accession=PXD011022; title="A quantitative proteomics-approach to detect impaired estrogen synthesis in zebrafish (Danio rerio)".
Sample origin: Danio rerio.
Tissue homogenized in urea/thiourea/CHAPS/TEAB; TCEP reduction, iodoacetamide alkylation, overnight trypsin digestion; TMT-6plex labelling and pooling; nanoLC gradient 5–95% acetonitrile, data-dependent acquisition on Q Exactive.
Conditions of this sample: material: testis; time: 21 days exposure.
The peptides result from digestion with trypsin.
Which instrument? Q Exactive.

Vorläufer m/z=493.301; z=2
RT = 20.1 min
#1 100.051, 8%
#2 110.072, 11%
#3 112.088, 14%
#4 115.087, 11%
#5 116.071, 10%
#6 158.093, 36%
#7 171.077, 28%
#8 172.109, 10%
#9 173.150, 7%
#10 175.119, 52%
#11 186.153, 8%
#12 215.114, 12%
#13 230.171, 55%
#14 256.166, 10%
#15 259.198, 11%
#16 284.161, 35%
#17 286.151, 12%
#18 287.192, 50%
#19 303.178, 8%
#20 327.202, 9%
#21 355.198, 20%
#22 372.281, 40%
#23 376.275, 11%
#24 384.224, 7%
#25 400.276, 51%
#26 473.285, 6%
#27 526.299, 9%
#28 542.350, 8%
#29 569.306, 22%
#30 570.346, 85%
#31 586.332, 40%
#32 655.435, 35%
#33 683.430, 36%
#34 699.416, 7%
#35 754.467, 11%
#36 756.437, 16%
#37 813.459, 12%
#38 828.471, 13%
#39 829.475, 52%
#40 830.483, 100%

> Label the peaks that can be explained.
175.119 y1; 303.178 y3; 473.285 y5; 586.332 y6; 699.416 y7; 287.192 b1; 400.276 b2; 570.346 b4; 683.430 b5; 754.467 b6; 158.093 y1-17; 215.114 y2-17; 286.151 y3-17; 569.306 y6-17; 259.198 a1; 372.281 a2; 542.350 a4; 655.435 a5; 171.077 internal P(ox)G; 284.161 internal LP(ox)G; 355.198 internal P(ox)GLA; 112.088 imm(R-17); 230.171 intact tag

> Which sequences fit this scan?
(tmt)-GLP(ox)GLAGR, probability 0.90

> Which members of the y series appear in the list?
y1, y3, y5, y6 and y7.

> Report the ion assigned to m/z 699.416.
m/z 699.416 corresponds to y7, i.e. the last 7 residues (LPGLAGR), charge 1+.